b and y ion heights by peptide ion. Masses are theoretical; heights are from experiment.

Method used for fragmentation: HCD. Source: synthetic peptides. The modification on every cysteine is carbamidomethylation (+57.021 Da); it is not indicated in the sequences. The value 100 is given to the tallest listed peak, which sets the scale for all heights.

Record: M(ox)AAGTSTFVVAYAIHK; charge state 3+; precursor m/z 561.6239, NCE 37
147.11 14 (y1)
219.08 37 (b2)
284.17 100 (y2)
290.12 18 (b3)
316.18 2 (y5++)
347.14 5 (b4)
351.70 4 (y6++)
397.26 23 (y3)
401.23 2 (y7++)
448.19 13 (b5)
468.29 26 (y4)
535.22 3 (b6)
631.36 39 (y5)
636.27 9 (b7)
702.39 55 (y6)
783.33 7 (b8)
801.46 44 (y7)
900.53 14 (y8)
1047.60 5 (y9)

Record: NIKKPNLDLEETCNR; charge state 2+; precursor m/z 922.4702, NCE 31
175.12 3 (y1)
228.13 16 (b2)
356.23 4 (b3)
484.32 13 (b4)
550.24 5 (y4)
679.28 4 (y5)
680.81 6 (y11++)
744.86 18 (y12++)
808.33 4 (y6)
808.91 12 (y13++)
921.41 12 (y7)
1036.44 6 (y8)
1149.52 2 (y9)
1263.56 3 (y10)
1360.62 100 (y11)
1488.71 14 (y12)
1616.81 3 (y13)

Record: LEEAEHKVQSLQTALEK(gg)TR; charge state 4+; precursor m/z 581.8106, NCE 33
175.12 7 (y1)
243.13 30 (b2)
259.66 1 (y3++)
276.17 15 (y2)
324.18 1 (y4++)
372.18 7 (b3)
380.72 13 (y5++)
416.24 1 (y6++)
422.22 1 (b11+++)
443.21 2 (b4)
464.91 6 (b12+++)
498.59 2 (b13+++)
518.30 48 (y3)
530.79 5 (y8++)
532.77 2 (b9++)
572.26 2 (b5)
576.29 5 (b10++)
632.83 9 (b11++)
647.35 100 (y4)
696.86 13 (b12++)
709.32 5 (b6)
747.38 11 (b13++)
760.43 95 (y5)
782.90 8 (b14++)
831.47 28 (y6)
837.41 2 (b7)
839.44 2 (b15++)
932.52 25 (y7)
936.48 11 (b8)
1060.57 7 (y8)
1064.54 3 (b9)
1151.57 3 (b10)
1260.69 1 (y10)
1264.65 1 (b11)

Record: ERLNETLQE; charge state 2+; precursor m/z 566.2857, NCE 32
148.06 43 (y1)
276.12 26 (y2)
286.15 8 (b2)
372.19 11 (b6++)
399.24 4 (b3)
513.28 13 (b4)
642.32 44 (b5)
743.37 100 (b6)
856.45 100 (b7)
984.51 32 (b8)

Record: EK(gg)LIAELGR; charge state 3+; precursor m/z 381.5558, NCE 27
173.12 6 (y3++)
175.12 15 (y1)
232.14 54 (y2)
273.16 2 (y5++)
345.22 88 (y3)
372.19 17 (b2)
456.26 19 (b7++)
474.27 74 (y4)
485.27 32 (b3)
545.30 100 (y5)
598.36 9 (b4)
658.39 10 (y6)
669.39 6 (b5)
771.47 2 (y7)
798.44 4 (b6)

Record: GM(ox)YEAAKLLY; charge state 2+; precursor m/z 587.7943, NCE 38
182.08 60 (y1)
205.06 100 (b2)
295.17 19 (y2)
368.13 17 (b3)
408.25 2 (y3)
497.17 6 (b4)
536.34 17 (y4)
568.21 9 (b5)
607.38 7 (y5)
639.24 15 (b6)
678.42 9 (y6)
767.34 3 (b7)
807.46 5 (y7)
880.42 18 (b8)
970.52 3 (y8)

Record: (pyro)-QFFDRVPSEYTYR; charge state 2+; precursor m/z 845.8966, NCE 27
175.12 19 (y1)
338.18 5 (y2)
406.18 5 (b3)
439.23 2 (y3)
585.80 100 (y9++)
602.29 18 (y4)
643.31 2 (y10++)
677.30 13 (b5)
731.34 4 (y5)
776.37 14 (b6)
915.42 42 (y7)
1014.49 13 (y8)
1089.50 21 (b9)
1252.56 7 (b10)
1353.61 5 (b11)
1516.67 9 (b12)

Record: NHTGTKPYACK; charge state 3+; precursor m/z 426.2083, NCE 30
147.11 10 (y1)
252.11 66 (b2)
307.14 28 (y2)
319.65 100 (y5++)
353.16 14 (b3)
378.18 35 (y3)
383.70 3 (y6++)
410.18 4 (b4)
462.73 8 (y8++)
511.23 13 (b5)
513.26 34 (y9++)
541.24 47 (y4)
638.30 81 (y5)

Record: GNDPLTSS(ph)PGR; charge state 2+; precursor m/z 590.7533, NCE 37
172.07 35 (b2)
175.12 18 (y1)
232.14 3 (y2)
287.10 25 (b3)
329.19 100 (y3)
384.15 9 (b4)
447.71 19 (y8++)
496.19 6 (y4)
497.24 3 (b5)
583.22 16 (y5)
598.28 3 (b6)
684.27 56 (y6)
797.36 17 (y7)
894.41 20 (y8)

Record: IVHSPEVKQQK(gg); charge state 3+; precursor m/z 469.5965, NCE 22
213.16 24 (b2)
259.14 2 (y3++)
261.16 24 (y1)
323.19 2 (y4++)
332.18 8 (b6++)
350.22 17 (b3)
372.72 16 (y5++)
381.71 3 (b7++)
389.21 3 (y2)
437.25 12 (b4)
445.76 3 (b8++)
485.77 13 (y7++)
509.79 6 (b9++)
517.27 4 (y3)
529.29 24 (y8++)
573.82 24 (b10++)
597.81 100 (y9++)
645.37 14 (y4)
663.35 29 (b6)
744.44 4 (y5)
762.41 12 (b7)
890.51 4 (b8)
970.53 8 (y7)

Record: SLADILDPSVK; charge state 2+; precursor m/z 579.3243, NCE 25
147.11 3 (y1)
201.12 83 (b2)
272.16 23 (b3)
333.21 1 (y3)
386.23 5 (y7++)
387.19 33 (b4)
430.27 49 (y4)
479.27 5 (y9++)
500.27 18 (b5)
535.81 2 (y10++)
545.29 28 (y5)
613.36 5 (b6)
658.38 67 (y6)
728.38 4 (b7)
771.46 25 (y7)
886.49 49 (y8)
957.53 100 (y9)

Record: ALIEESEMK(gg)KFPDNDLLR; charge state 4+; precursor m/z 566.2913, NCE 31
175.12 12 (y1)
185.13 55 (b2)
288.20 10 (y2)
298.21 3 (b3)
401.29 16 (y3)
421.72 36 (y7++)
427.26 2 (b4)
495.26 6 (y8++)
497.60 7 (y11+++)
516.31 8 (y4)
540.61 3 (y12+++)
556.30 3 (b5)
559.30 11 (y9++)
569.62 12 (y13+++)
612.64 9 (y14+++)
630.36 23 (y5)
655.65 19 (y15+++)
680.37 24 (y10++)
693.35 47 (y16+++)
731.04 2 (y17+++)
745.38 12 (y6)
745.89 28 (y11++)
810.41 14 (y12++)
842.44 86 (y7)
853.93 58 (y13++)
918.45 100 (y14++)
982.97 72 (y15++)
989.51 27 (y8)
1039.51 3 (y16++)
1117.60 12 (y9)

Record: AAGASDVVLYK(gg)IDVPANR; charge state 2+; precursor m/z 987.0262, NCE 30
143.08 2 (b2)
175.12 7 (y1)
200.10 9 (b3)
271.14 8 (b4)
289.16 2 (y2)
358.17 4 (b5)
360.20 3 (y3)
457.25 100 (y4)
473.20 16 (b6)
556.32 50 (y5)
572.27 32 (b7)
595.32 2 (y9++)
651.86 1 (y10++)
671.35 58 (y6)
701.40 3 (y11++)
784.43 47 (y7)
947.48 8 (b10)
1026.57 52 (y8)
1189.63 72 (y9)
1302.72 72 (y10)
1401.78 46 (y11)
1417.73 3 (b13)
1500.85 6 (y12)
1516.80 3 (b14)
1615.88 6 (y13)
1702.91 5 (y14)

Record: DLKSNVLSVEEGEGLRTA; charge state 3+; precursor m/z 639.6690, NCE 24
191.10 25 (y2)
229.12 17 (b2)
329.18 4 (b6++)
347.20 51 (y3)
352.19 4 (y7++)
357.21 4 (b3)
385.72 11 (b7++)
416.71 9 (y8++)
429.24 32 (b8++)
460.29 17 (y4)
478.77 8 (b9++)
481.23 13 (y9++)
517.31 74 (y5)
530.77 9 (y10++)
543.30 26 (b10++)
558.29 9 (b5)
574.28 8 (y11++)
607.82 15 (b11++)
630.83 13 (y12++)
636.33 8 (b12++)
646.35 28 (y6)
657.36 55 (b6)
700.85 8 (b13++)
703.37 100 (y7)
729.36 6 (b14++)
770.44 30 (b7)
785.90 6 (b15++)
832.42 58 (y8)
857.47 32 (b8)
863.95 43 (b16++)
914.48 8 (b17++)
956.54 21 (b9)
961.46 45 (y9)
1060.53 6 (y10)
1085.58 11 (b10)
1147.56 15 (y11)
1214.63 4 (b11)